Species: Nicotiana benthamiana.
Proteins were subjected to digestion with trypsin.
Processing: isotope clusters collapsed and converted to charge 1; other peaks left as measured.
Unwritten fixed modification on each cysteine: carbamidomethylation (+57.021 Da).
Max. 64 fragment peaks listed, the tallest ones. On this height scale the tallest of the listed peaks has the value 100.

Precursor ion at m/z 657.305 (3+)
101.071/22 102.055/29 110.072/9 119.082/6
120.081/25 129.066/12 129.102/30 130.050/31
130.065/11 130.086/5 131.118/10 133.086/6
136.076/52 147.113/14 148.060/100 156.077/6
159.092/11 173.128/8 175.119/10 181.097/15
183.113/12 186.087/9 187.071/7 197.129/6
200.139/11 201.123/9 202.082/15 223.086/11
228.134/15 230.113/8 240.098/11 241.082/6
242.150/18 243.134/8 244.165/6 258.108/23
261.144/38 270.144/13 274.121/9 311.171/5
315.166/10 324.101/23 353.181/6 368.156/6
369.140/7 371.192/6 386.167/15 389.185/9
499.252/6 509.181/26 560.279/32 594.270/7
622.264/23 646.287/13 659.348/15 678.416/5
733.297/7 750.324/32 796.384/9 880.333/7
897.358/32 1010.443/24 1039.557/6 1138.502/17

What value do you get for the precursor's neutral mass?
1968.893 Da, found by subtracting 1.00728 from the m/z and multiplying the difference by 3.

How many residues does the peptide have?
Residue count: 16.

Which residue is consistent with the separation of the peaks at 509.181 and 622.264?
Gap: 113.083 | Match: leucine or isoleucine (L/I) | Residue mass: 113.084

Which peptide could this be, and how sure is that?
YCGQLQM(+15.99)IQEQISNLE
Conf.: very strong
Also possible: nothing close

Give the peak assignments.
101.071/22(imm(Q)) 102.055/29(imm(E)) 110.072/9(unknown) 119.082/6(unknown)
120.081/25(unknown) 129.066/12(unknown) 129.102/30(unknown) 130.050/31(y1-H2O)
130.065/11(unknown) 130.086/5(unknown) 131.118/10(unknown) 133.086/6(unknown)
136.076/52(imm(Y)) 147.113/14(unknown) 148.060/100(y1) 156.077/6(unknown)
159.092/11(unknown) 173.128/8(internal IS-CO) 175.119/10(unknown) 181.097/15(unknown)
183.113/12(internal IS-H2O) 186.087/9(internal GQ) 187.071/7(unknown) 197.129/6(unknown)
200.139/11(internal NL-CO) 201.123/9(internal IS) 202.082/15(internal SN) 223.086/11(unknown)
228.134/15(internal NL) 230.113/8(internal QE-CO) 240.098/11(internal QE-H2O) 241.082/6(unknown)
242.150/18(internal QL) 243.134/8(y2-H2O) 244.165/6(unknown) 258.108/23(internal QE)
261.144/38(y2) 270.144/13(unknown) 274.121/9(unknown) 311.171/5(unknown)
315.166/10(internal ISN) 324.101/23(b2) 353.181/6(internal IQE-H2O) 368.156/6(internal QEQ-H2O)
369.140/7(unknown) 371.192/6(internal IQE) 386.167/15(internal QEQ) 389.185/9(internal LQM(+15.99))
499.252/6(internal IQEQ) 509.181/26(b4) 560.279/32(unknown) 594.270/7(a5)
622.264/23(b5) 646.287/13(unknown) 659.348/15(unknown) 678.416/5(unknown)
733.297/7(b6-NH3) 750.324/32(b6) 796.384/9(unknown) 880.333/7(b7-NH3)
897.358/32(b7) 1010.443/24(b8) 1039.557/6(unknown) 1138.502/17(b9)

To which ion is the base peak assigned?
The ion y1 gives the peak at m/z 148.060; it corresponds to the last residue (E), charge 1+.

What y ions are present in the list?
y1 and y2.

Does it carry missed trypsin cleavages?
None present.

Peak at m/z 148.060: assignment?
m/z 148.060, ion y1, the last residue (E), charge 1+.